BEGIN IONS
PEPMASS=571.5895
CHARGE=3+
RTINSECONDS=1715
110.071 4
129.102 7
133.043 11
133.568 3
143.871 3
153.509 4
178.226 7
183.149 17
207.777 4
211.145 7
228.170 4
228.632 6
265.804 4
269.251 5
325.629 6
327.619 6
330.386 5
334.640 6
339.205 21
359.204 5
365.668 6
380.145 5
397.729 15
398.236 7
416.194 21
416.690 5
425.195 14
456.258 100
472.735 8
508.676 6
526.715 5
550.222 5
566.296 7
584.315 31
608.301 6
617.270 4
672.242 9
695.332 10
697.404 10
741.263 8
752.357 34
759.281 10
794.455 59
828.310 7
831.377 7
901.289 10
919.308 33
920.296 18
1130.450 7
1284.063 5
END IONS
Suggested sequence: GHTESC[Carbamidomethyl]SC[Carbamidomethyl]PLQPSPR
Assignment confidence: secure
Other possibilities: none close
Modifications: carbamidomethylation on C6 and carbamidomethylation on C8
Cleavages seen: 7 of 14
Neutral mass: 1711.747 Da
Fragment assignments: 110.071 imm(H), 133.043 imm(C(cam)), 183.149 PL-CO internal, 211.145 PL internal, 228.632 y4^2, 327.619 b6-H2O^2, 339.205 PLQ internal, 359.204 y3, 380.145 b7^2, 397.729 y7^2, 456.258 y4, 508.676 b9^2, 566.296 y5-H2O, 584.315 y5, 672.242 b6, 697.404 y6, 741.263 b7-H2O, 759.281 b7, 794.455 y7, 901.289 b8-H2O, 919.308 b8

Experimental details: Digestion of the proteins employed trypsin. The fragmentation method was HCD, and the measurements were made on Orbitrap Fusion Lumos.